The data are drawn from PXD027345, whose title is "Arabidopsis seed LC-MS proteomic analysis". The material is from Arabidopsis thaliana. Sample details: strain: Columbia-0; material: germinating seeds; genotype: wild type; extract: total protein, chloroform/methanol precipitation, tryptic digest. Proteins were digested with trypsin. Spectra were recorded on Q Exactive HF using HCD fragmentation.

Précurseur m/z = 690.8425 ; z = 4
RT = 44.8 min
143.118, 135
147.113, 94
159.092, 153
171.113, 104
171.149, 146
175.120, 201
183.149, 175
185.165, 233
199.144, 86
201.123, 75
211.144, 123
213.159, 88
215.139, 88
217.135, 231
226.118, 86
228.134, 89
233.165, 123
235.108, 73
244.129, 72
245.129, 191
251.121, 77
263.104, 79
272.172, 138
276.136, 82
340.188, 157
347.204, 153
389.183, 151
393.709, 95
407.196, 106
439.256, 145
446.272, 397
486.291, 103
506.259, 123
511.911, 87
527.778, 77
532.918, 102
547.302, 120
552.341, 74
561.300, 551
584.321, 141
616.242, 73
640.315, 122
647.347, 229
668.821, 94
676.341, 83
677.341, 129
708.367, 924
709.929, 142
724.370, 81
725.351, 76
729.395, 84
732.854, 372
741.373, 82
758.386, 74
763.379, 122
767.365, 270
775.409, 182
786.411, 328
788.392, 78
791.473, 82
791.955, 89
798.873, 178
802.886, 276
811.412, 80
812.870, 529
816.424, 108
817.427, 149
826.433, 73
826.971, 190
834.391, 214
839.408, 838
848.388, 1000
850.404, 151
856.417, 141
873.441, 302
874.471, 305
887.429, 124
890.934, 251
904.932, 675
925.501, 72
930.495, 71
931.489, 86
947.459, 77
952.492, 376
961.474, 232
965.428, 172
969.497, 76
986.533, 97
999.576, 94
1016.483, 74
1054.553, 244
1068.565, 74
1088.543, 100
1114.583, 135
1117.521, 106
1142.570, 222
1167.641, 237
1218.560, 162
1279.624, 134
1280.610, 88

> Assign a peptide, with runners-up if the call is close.
FGGLRDGYYIHGQC[Carbamidomethyl]AIIMFDVTAR (confidence 0.99)

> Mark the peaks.
175.120,y1
228.134,GGL internal
347.204,y3
446.272,y4
561.300,y5
640.315,b11²⁺
668.821,b12²⁺
708.367,y6
732.854,b13²⁺
741.373,y13²⁺
812.870,b14²⁺
839.408,y7
848.388,b15²⁺
904.932,b16²⁺
952.492,y8
961.474,b17²⁺
1142.570,b10
1279.624,b11

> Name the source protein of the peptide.
GTP-binding nuclear protein Ran-1 (RAN1, P41916), residues 75 to 98; number of other genes with the same peptide: 5.

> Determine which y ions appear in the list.
y1, y3, y4, y5, y6, y7, y8 and y13.

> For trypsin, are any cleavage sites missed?
Yes: after R5 (1 in all).

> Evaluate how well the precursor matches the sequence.
From the calculated m/z, 690.8401, an error of +3.5 ppm follows.